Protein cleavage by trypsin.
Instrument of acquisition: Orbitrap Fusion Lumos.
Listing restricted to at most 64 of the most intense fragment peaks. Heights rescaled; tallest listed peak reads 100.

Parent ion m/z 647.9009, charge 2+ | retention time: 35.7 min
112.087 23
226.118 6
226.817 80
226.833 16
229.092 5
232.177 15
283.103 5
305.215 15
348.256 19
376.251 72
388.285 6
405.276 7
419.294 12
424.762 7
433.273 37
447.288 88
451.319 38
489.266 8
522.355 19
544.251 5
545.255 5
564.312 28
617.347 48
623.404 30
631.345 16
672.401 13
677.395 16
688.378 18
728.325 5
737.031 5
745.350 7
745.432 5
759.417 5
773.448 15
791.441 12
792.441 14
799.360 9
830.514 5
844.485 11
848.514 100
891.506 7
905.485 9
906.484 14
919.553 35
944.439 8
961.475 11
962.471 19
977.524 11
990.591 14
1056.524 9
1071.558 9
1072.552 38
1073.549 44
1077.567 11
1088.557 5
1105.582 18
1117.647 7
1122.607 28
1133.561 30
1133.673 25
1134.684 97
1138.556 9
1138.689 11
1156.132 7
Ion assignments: tag ion at 305.215, a1 at 348.256, b1 at 376.251, a2 at 419.294, y5²⁺ at 424.762, b2 at 447.288, y1 at 451.319, y2 at 522.355, y3 at 623.404, b4 at 672.401, b5 at 773.448, b6 at 844.485, y5 at 848.514, y6 at 919.553
Peptide call: (tmtpro)-AAPQTAK(tmtpro)
How sure: strong
Modifications: a TMTpro tag on the N-terminus and a TMTpro tag on K7
Elemental formula: C45[13C]14H101N11[15N]4O16
Error: -2.3 ppm
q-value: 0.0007